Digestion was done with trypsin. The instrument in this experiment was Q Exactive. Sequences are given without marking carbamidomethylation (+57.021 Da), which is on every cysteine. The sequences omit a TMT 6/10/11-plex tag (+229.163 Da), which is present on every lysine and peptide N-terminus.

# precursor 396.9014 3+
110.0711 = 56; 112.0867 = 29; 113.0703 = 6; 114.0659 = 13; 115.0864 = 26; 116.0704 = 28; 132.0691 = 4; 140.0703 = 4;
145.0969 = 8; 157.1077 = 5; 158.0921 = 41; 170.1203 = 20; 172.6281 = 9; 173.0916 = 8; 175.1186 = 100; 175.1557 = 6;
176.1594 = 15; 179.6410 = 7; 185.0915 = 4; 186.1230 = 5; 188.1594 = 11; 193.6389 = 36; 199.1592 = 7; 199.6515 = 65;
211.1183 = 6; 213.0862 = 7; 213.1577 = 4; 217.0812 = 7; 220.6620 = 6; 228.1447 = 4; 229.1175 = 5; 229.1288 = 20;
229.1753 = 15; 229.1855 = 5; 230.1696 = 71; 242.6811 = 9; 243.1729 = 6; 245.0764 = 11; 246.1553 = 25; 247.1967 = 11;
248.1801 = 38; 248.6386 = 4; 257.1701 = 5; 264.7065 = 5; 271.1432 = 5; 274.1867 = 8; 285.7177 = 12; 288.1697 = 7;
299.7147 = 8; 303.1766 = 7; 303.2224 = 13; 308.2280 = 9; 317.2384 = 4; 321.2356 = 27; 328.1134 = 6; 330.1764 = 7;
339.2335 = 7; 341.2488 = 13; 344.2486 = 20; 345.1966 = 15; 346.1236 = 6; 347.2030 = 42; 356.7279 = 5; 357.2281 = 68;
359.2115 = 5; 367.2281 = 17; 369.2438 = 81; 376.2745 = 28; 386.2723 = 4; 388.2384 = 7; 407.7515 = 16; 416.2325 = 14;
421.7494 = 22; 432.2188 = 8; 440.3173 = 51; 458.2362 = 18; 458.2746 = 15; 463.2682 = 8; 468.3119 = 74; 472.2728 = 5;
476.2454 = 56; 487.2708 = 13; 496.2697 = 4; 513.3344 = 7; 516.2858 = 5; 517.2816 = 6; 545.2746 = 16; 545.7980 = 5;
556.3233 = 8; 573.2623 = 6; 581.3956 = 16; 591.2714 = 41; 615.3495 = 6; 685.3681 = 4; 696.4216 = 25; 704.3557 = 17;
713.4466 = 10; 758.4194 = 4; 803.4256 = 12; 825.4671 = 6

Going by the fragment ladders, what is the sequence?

Precursor record: m/z 396.9014 | charge 3+ | neutral mass 1187.682 Da.

Beginning at water plus a proton (19.018), read the y ions from the C-terminus:
y1 175.1186: +156.1008 = R
y2 246.1553: +71.0367 = A
y3 347.2030: +101.0477 = T
y4 476.2454: +129.0424 = E
y5 591.2714: +115.0260 = D
y6 704.3557: +113.0843 = L/I
y7 803.4256: +99.0699 = V
How far from the last y ion to MH+? 385.26 = R with the terminal +229.16

b series (read from the N-terminus; start 1.007, a proton):
b1 386.2723: +385.2650 = R with the terminal +229.16
b? 713.4466: +327.1743 = an open gap

The matched peptide is RVLDETAR, calculated mass 1187.683 Da. The steps do not tell L from I, so the letters chosen there are not shown by the ladders.

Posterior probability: 99%
Assignments: 175.1186 (y1), 246.1553 (y2), 347.2030 (y3), 476.2454 (y4), 591.2714 (y5), 704.3557 (y6), 803.4256 (y7), 386.2723 (b1), 193.6389 (b1^2), 243.1729 (b2^2), 299.7147 (b3^2), 713.4466 (b4), 357.2281 (b4^2), 421.7494 (b5^2), 472.2728 (b6^2), 157.1077 (y1-H2O), 158.0921 (y1-NH3), 228.1447 (y2-H2O), 229.1288 (y2-NH3), 330.1764 (y3-NH3), 458.2362 (y4-H2O), 573.2623 (y5-H2O), 468.3119 (b2-NH3), 581.3956 (b3-NH3), 696.4216 (b4-NH3), 825.4671 (b5-NH3), 463.2682 (b6-H2O^2), 328.1134 (internal-DET-H2O), 346.1236 (internal-DET), 112.0867 (imm. R-NH3), 230.1696 (tag ion)